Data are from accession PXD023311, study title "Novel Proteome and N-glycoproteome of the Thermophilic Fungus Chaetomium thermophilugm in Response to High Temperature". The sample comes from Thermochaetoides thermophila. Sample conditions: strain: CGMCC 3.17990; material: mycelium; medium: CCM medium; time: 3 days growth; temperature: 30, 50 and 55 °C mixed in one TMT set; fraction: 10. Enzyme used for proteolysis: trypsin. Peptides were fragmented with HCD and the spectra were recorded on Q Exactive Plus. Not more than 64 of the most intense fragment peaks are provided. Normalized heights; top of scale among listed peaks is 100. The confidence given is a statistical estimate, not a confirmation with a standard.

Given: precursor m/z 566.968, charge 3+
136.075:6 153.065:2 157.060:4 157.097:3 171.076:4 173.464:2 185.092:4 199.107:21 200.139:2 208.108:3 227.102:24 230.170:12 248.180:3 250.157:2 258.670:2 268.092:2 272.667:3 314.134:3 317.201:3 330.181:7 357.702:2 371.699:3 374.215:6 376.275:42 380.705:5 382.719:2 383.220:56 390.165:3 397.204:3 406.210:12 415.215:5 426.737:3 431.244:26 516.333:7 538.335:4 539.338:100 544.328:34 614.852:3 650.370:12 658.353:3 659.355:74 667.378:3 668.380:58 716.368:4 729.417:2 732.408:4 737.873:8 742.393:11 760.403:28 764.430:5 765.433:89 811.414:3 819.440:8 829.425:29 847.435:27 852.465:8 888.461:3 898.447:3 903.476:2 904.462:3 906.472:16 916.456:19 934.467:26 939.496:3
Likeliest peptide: [TMT6plex]-SNLDTSSPEYK[TMT6plex] (almost certain, 99%)
Theoretical neutral mass: 1697.8878 Da; Share of listed intensity explained: 87%; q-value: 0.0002; Protein: methylcrotonoyl-CoA carboxylase (CTHT_0013320, G0S1E6); Protein positions: 92-102; Organism: Chaetomium thermophilum
Peak annotations: 136.075: Imm-Y, 157.097: int SP-CO, 185.092: int SP, 199.107: int PE-CO, 227.102: int PE, 230.170: tag ion, 314.134: int SPE, 317.201: b1, 374.215: y4-H2O 2+, 376.275: y1, 383.220: y4 2+, 390.165: int PEY, 426.737: y5 2+, 431.244: b2, 516.333: a3, 539.338: y2, 544.328: b3, 650.370: y3-H2O, 659.355: b4, 668.380: y3, 732.408: a5, 742.393: b5-H2O, 760.403: b5, 765.433: y4, 819.440: a6, 829.425: b6-H2O, 847.435: b6, 852.465: y5, 906.472: a7, 916.456: b7-H2O, 934.467: b7, 939.496: y6